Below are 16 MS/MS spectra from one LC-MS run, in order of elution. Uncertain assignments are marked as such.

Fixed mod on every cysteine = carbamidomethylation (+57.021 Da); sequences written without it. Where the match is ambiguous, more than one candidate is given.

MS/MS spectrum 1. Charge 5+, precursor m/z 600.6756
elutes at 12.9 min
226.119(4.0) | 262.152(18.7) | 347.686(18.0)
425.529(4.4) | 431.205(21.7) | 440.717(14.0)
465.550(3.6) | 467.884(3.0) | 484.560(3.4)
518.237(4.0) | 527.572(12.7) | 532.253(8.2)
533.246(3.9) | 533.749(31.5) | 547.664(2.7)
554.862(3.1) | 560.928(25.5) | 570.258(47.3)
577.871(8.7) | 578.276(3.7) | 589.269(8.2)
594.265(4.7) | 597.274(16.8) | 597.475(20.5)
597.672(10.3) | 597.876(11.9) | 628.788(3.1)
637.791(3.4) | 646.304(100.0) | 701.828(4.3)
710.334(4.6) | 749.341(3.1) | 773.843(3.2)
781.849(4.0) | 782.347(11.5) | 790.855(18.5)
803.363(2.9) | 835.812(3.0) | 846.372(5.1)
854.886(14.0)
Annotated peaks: 262.152 = y2+, 347.686 = y5++, 440.717 = y7++, 533.749 = y9++, 646.304 = y11++, 431.205 = y11+++, 710.334 = y12++, 803.363 = y14++, 465.550 = b12+++, 484.560 = b13+++, 790.855 = b14++, 527.572 = b14+++, 854.886 = b15++, 570.258 = b15+++, 637.791 = y11-NH3++, 701.828 = y12-NH3++, 589.269 = b10-NH3++, 781.849 = b14-H2O++, 782.347 = b14-NH3++, 846.372 = b15-NH3++, 597.274 = precursor-NH3^5, 226.119 = internal QP, 597.475 = precursor-NH3^5 isotope, 597.672 = precursor-NH3^5 2nd isotope, 597.876 = precursor-NH3^5 3rd isotope
Putative peptide: DDRPRDDRPAAEGEQPQGEGEFRESR (probable, 90%)
Theoretical neutral mass: 2998.3514 Da; Mass error: -3.2 ppm; Matched intensity: 83%; Species: Caulobacter vibrioides

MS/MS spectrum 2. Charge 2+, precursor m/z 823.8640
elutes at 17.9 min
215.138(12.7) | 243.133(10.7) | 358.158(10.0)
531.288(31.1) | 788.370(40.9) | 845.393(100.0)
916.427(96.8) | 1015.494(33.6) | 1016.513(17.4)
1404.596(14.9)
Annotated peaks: 531.288 = y5+, 788.370 = y7+, 845.393 = y8+, 916.427 = y9+, 1015.494 = y10+, 1404.596 = y14+, 243.133 = b2+, 358.158 = b3+, 215.138 = a2+
Putative peptide: IEDGGCVAGPCPTSAR (probable, 90%)
Theoretical neutral mass: 1645.7188 Da; Mass error: -3.3 ppm; Matched intensity: 95%; Species: Caulobacter vibrioides

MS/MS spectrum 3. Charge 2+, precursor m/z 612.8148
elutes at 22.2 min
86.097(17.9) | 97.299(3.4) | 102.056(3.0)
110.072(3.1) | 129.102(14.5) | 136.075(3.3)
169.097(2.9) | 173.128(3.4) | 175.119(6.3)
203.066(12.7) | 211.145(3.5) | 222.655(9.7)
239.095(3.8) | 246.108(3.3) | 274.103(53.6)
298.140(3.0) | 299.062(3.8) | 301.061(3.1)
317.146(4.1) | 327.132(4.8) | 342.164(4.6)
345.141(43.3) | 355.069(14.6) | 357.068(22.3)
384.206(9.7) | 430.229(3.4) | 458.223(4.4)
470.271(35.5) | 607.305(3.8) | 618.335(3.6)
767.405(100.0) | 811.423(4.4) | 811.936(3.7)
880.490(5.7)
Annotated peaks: 175.119 = y1+, 470.271 = y4+, 767.405 = y7+, 384.206 = y7++, 880.490 = y8+, 203.066 = b2+, 274.103 = b3+, 345.141 = b4+, 458.223 = b5+, 327.132 = b4-H2O+, 246.108 = a3+, 317.146 = a4+, 430.229 = a5+, 169.097 = internal PA, 211.145 = internal LP, 298.140 = internal PAE, 86.097 = imm. L/I, 102.056 = imm. E
Putative peptide: SDAALPAEPPTR (confident, 99%)
Theoretical neutral mass: 1223.6146 Da; Mass error: +0.4 ppm; Matched intensity: 75%; Species: Caulobacter vibrioides

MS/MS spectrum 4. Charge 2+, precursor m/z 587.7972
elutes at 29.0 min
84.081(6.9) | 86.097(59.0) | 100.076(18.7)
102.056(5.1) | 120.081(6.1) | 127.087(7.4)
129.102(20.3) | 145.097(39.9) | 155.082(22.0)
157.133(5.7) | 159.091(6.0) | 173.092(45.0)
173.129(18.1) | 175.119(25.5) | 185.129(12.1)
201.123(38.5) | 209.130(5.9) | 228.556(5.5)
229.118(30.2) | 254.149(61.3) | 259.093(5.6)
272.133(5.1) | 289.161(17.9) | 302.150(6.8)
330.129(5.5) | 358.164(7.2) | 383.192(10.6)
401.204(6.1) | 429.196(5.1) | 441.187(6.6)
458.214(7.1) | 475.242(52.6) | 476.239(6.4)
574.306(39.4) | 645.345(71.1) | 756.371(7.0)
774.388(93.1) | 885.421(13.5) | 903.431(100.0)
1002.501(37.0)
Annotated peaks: 175.119 = y1+, 289.161 = y2+, 475.242 = y3+, 574.306 = y4+, 645.345 = y5+, 774.388 = y6+, 903.431 = y7+, 1002.501 = y8+, 173.092 = b2+, 401.204 = b4+, 272.133 = y2-NH3+, 458.214 = y3-NH3+, 885.421 = y7-H2O+, 155.082 = b2-H2O+, 254.149 = b3-H2O+, 383.192 = b4-H2O+, 145.097 = a2+, 173.129 = internal TV-CO, 201.123 = internal TV, 229.118 = internal VE, 259.093 = internal EE, 330.129 = internal EEA, 358.164 = internal VEE, 429.196 = internal VEEA, 102.056 = imm. E, 159.091 = imm. W
Putative peptide: ATVEEAVWNR (confident, 99%)
Theoretical neutral mass: 1173.5778 Da; Mass error: +1.7 ppm; Matched intensity: 81%; Species: Caulobacter vibrioides

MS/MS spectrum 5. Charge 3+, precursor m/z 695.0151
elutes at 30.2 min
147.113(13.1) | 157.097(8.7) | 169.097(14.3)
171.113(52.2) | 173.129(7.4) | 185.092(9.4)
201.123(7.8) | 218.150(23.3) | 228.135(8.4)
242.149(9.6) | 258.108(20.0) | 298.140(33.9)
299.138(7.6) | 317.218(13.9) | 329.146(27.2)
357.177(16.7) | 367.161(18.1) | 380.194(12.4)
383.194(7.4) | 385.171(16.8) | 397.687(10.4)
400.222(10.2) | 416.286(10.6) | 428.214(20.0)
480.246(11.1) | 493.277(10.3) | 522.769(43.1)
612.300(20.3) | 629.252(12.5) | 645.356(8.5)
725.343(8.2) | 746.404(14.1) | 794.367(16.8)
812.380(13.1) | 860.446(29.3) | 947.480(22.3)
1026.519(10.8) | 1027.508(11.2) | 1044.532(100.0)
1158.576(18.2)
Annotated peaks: 147.113 = y1+, 218.150 = y2+, 317.218 = y3+, 416.286 = y4+, 645.356 = y6+, 746.404 = y7+, 860.446 = y8+, 947.480 = y9+, 1044.532 = y10+, 522.769 = y10++, 1158.576 = y11+, 171.113 = b2+, 242.149 = b3+, 357.177 = b4+, 428.214 = b5+, 725.343 = b8+, 812.380 = b9+, 201.123 = y2-NH3+, 1026.519 = y10-H2O+, 1027.508 = y10-NH3+, 794.367 = b9-H2O+, 157.097 = internal PS-CO, 169.097 = internal AP, 185.092 = internal PS, 228.135 = internal LN, 258.108 = internal AAD, 298.140 = internal PAE, 329.146 = internal NDV, 385.171 = internal PAES, 612.300 = internal PAESLN, 629.252 = internal PSNTND
Putative peptide: VAADAPAESLNPSNTNDVVAK (confident, 99%)
Theoretical neutral mass: 2082.0229 Da; Mass error: +0.3 ppm; Matched intensity: 87%; Species: Caulobacter vibrioides

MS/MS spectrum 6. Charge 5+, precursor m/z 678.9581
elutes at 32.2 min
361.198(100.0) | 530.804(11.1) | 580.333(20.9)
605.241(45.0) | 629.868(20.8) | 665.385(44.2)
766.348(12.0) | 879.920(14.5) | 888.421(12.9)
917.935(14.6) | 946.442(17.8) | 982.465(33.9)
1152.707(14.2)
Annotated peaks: 361.198 = y2+, 917.935 = y15++, 946.442 = y16++, 530.804 = b10++, 580.333 = b11++, 629.868 = b12++, 665.385 = b13++
Putative peptide: KVGVKHPDQAVVAVAGPIDHGQVHM(ox)TNLDWR (possible, 60%)

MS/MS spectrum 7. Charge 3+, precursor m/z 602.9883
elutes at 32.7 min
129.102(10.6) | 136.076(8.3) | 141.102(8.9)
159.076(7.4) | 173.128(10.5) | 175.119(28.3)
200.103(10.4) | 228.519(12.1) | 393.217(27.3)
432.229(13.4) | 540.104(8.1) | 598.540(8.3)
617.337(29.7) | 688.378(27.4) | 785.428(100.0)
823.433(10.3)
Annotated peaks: 175.119 = y1+, 617.337 = y6+, 688.378 = y7+, 785.428 = y8+, 393.217 = y8++, 823.433 = b10+, 159.076 = internal GT, 200.103 = internal AQ
Putative peptide: GGGPAAEAVLAQPAGTVQGR (probable, 90%)
Theoretical neutral mass: 1805.9384 Da; Mass error: +2.6 ppm; Matched intensity: 75%; Species: Caulobacter vibrioides

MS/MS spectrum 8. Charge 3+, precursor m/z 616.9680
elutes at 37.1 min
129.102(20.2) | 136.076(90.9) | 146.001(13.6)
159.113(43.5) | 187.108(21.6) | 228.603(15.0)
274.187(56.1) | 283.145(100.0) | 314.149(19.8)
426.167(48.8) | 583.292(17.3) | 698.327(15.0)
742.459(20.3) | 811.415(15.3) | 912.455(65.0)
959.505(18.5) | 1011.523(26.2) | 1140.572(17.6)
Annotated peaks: 274.187 = y2+, 583.292 = y5+, 698.327 = y6+, 912.455 = y8+, 1011.523 = y9+, 426.167 = b3+, 283.145 = a2+, 136.076 = imm. Y
Putative peptide: FYDVNAGAVTIDGHDVR (probable, 90%)
Theoretical neutral mass: 1847.8802 Da; Mass error: +1.1 ppm; Matched intensity: 67%; Species: Caulobacter vibrioides

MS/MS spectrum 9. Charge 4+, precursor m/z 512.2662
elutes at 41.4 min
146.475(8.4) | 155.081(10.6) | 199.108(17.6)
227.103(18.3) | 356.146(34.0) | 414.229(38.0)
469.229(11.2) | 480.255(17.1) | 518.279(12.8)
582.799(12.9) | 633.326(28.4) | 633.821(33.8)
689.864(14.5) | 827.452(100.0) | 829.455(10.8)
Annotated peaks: 480.255 = y4+, 827.452 = y7+, 414.229 = y7++, 518.279 = y9++, 582.799 = y10++, 633.326 = y11++, 689.864 = y12++, 199.108 = internal PE-CO, 227.103 = internal PE, 356.146 = internal PEE, 469.229 = internal PEEI
Putative peptide: AGAPEEILTEAHPHIGTFR (probable, 90%)
Theoretical neutral mass: 2045.0330 Da; Mass error: +1.3 ppm; Matched intensity: 83%; Species: Caulobacter vibrioides

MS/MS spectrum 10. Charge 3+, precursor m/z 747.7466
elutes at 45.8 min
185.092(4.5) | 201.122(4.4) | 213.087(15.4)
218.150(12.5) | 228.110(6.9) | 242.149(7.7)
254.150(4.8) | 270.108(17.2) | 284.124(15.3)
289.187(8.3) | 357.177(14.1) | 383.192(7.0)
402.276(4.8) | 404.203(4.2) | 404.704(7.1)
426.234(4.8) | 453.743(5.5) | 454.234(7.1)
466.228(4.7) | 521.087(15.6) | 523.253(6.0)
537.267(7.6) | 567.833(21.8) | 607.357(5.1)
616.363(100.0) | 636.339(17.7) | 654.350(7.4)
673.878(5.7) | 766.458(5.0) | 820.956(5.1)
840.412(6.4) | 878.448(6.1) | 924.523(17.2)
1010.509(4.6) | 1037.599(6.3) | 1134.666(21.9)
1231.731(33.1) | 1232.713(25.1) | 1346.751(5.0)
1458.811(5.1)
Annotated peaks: 218.150 = y2+, 289.187 = y3+, 402.276 = y4+, 766.458 = y8+, 924.523 = y10+, 1037.599 = y11+, 1134.666 = y12+, 567.833 = y12++, 1231.731 = y13+, 616.363 = y13++, 1346.751 = y14+, 673.878 = y14++, 383.192 = b4+, 454.234 = b5+, 654.350 = b7+, 1010.509 = b10+, 201.122 = y2-NH3+, 607.357 = y13-H2O++, 537.267 = b6-H2O+, 636.339 = b7-H2O+, 878.448 = b9-NH3+, 426.234 = a5+, 185.092 = internal PD-CO, 213.087 = internal PD, 242.149 = internal IQ, 270.108 = internal GPD, 284.124 = internal PDA, 357.177 = internal IQD
Putative peptide: LGPDATVIQDPPLGTGHAVLAAK (confident, 99%)
Theoretical neutral mass: 2240.2165 Da; Mass error: +0.7 ppm; Matched intensity: 80%; Species: Caulobacter vibrioides

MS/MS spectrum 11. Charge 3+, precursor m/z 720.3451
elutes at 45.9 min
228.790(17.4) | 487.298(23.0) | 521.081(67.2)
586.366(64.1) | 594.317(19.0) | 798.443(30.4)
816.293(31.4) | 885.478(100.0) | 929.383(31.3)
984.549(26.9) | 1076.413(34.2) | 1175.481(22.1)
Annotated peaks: 487.298 = y5+, 586.366 = y6+, 798.443 = y8+, 885.478 = y9+, 984.549 = y10+, 816.293 = b7+, 929.383 = b8+, 1076.413 = b9+, 1175.481 = b10+
Putative peptide: HYPMGDDLM(ox)VVSPDVGGVVR (probable, 90%)
Theoretical neutral mass: 2158.0187 Da; Mass error: -2.4 ppm; Matched intensity: 78%; Species: Caulobacter vibrioides

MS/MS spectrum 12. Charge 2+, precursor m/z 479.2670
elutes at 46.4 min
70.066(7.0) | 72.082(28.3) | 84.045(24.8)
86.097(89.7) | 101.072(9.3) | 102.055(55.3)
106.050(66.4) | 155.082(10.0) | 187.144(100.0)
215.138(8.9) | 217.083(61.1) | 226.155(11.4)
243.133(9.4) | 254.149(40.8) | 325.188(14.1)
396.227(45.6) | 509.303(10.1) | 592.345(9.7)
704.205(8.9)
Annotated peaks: 106.050 = y1+, 215.138 = b2+, 217.083 = y2-H2O+, 592.345 = b7-H2O+, 187.144 = a2+, 155.082 = internal PG, 243.133 = internal LE, 254.149 = internal PGV, 325.188 = internal PGVA, 396.227 = internal PGVAA, 70.066 = imm. P, 72.082 = imm. V, 84.045 = imm. E-H2O, 86.097 = imm. L/I, 102.055 = imm. E
Putative peptide: TLPGVAALES (possible, 60%)

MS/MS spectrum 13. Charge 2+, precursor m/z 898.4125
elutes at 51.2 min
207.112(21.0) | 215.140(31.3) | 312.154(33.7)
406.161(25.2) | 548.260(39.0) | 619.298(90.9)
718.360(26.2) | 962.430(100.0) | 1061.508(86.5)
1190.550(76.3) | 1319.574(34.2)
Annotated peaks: 548.260 = y5+, 619.298 = y6+, 718.360 = y7+, 962.430 = y9+, 1061.508 = y10+, 1190.550 = y11+, 1319.574 = y12+, 312.154 = b3-H2O+, 215.140 = a2+, 406.161 = internal FEE
Putative peptide: ELSFEEVDEVAGANMR (probable, 90%)
Theoretical neutral mass: 1794.8094 Da; Mass error: +0.6 ppm; Matched intensity: 96%; Species: Caulobacter vibrioides

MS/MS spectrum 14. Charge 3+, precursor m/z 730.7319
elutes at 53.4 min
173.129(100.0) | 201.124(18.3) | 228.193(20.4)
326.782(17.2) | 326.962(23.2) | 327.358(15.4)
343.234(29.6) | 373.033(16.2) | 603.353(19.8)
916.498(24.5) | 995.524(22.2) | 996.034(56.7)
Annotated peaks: 343.234 = y3+, 603.353 = y5+, 916.498 = y16++, 995.524 = y18++, 201.124 = b2+, 173.129 = a2+
Putative peptide: SLSATFVRAPELSEVPYPVK (possible, 60%)

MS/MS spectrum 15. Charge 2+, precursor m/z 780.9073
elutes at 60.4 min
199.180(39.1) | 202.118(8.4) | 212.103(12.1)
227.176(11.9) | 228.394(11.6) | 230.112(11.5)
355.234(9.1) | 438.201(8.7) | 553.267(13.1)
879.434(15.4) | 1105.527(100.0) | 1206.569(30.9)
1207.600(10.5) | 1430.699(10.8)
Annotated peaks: 879.434 = y6+, 1105.527 = y8+, 553.267 = y8++, 1206.569 = y9+, 227.176 = b2+, 355.234 = b3+, 1430.699 = y11-NH3+, 199.180 = a2+, 202.118 = internal QT-CO, 212.103 = internal QT-H2O, 230.112 = internal QT
Putative peptide: LLQTPEFLEWER (probable, 90%)
Theoretical neutral mass: 1559.7984 Da; Mass error: +1.1 ppm; Matched intensity: 89%; Species: Caulobacter vibrioides

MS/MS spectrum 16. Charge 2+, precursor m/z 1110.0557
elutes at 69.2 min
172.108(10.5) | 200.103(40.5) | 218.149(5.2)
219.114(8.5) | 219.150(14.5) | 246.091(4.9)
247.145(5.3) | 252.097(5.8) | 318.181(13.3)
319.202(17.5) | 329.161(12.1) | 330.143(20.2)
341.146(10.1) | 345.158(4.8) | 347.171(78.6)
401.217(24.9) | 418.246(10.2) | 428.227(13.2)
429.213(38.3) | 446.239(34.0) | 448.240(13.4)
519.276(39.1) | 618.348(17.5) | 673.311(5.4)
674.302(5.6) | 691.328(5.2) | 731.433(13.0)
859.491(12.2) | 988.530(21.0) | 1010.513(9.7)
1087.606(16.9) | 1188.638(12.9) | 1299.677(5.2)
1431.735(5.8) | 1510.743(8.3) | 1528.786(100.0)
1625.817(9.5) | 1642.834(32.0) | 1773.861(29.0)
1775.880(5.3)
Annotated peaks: 218.149 = y2+, 319.202 = y3+, 448.240 = y4+, 519.276 = y5+, 618.348 = y6+, 731.433 = y7+, 859.491 = y8+, 988.530 = y9+, 1087.606 = y10+, 1188.638 = y11+, 1431.735 = y13+, 1528.786 = y14+, 1642.834 = y15+, 1773.861 = y16+, 1010.513 = y18++, 200.103 = b2+, 347.171 = b3+, 446.239 = b4+, 691.328 = b6+, 1299.677 = y12-NH3+, 1625.817 = y15-NH3+, 329.161 = b3-H2O+, 330.143 = b3-NH3+, 428.227 = b4-H2O+, 429.213 = b4-NH3+, 673.311 = b6-H2O+, 674.302 = b6-NH3+, 172.108 = a2+, 418.246 = a4+, 219.114 = internal AF, 219.150 = internal FV-CO, 246.091 = internal MN, 247.145 = internal FV, 318.181 = internal AFV, 341.146 = internal PDQ, 345.158 = internal VMN
Putative peptide: QAFVMNPDQTVEQLVAETAK (confident, 99%)
Theoretical neutral mass: 2218.0940 Da; Mass error: +1.3 ppm; Matched intensity: 94%; Species: Caulobacter vibrioides

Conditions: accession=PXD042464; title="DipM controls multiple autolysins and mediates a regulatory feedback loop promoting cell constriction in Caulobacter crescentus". Sample source (organism): Caulobacter vibrioides. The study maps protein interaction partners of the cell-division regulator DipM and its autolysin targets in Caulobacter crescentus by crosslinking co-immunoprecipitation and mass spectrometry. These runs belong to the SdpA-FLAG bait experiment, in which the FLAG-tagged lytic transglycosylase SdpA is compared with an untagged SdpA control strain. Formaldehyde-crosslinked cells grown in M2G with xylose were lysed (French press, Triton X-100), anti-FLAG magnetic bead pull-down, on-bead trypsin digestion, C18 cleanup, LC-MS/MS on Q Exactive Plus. Recorded for this sample: strain: NA1000 derivative; material: cells; extract: anti-FLAG co-immunoprecipitation after formaldehyde crosslinking. The sample was digested using trypsin. Fragment spectra were generated by HCD and measured on Q Exactive Plus.